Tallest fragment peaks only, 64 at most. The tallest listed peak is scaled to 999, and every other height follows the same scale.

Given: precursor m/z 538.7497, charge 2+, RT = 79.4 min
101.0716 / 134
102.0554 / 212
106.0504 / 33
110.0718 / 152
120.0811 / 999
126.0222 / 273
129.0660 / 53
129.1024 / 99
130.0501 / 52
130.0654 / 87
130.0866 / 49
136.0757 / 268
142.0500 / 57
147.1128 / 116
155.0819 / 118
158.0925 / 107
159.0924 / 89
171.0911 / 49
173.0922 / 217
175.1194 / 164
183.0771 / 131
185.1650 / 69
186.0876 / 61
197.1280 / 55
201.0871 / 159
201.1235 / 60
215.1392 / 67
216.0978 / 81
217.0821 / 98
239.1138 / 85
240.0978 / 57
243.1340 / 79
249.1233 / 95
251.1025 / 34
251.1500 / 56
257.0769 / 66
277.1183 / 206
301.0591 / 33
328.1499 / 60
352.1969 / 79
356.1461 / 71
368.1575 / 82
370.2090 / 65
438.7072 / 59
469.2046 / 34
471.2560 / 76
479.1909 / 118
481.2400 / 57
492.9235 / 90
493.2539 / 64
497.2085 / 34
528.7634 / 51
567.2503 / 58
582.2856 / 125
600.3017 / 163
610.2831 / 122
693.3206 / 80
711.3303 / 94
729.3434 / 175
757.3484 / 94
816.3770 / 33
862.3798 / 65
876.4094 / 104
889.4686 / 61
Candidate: EAFEETHLT, 99%
Intensity explained: 50% | From protein: Pyridoxine-5'-phosphate oxidase (PNPO, Q9NVS9) | Residues: 46-54 | Protein's organism: Homo sapiens | Neutral mass: 1075.485 Da | Residues the ladder does not order: E1-A2, H7-T9
Marked peaks: 370.2090 [y3 +HLT]; 471.2560 [y4 +T]; 600.3017 [y5 +E]; 729.3434 [y6 +E]; 876.4094 [y7 +F]; 438.7072 [y7++]; 201.0871 [b2 +EA]; 215.1392 [y2-H2O]; 352.1969 [y3-H2O]; 582.2856 [y5-H2O]; 711.3303 [y6-H2O]; 183.0771 [b2-H2O]; 102.0554 [a1]; 173.0922 [a2]; 239.1138 [internal TH]; 249.1233 [internal FE-CO]; 251.1500 [internal HL]; 277.1183 [internal FE]; 368.1575 [internal ETH]; 481.2400 [internal ETHL]; 110.0718 [imm(H)]; 120.0811 [imm(F)]

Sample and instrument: Source organism: Homo sapiens. The sample: material: colorectal tissue, microdissected cells (FFPE); clinical group: cancer. The data were collected using HCD fragmentation.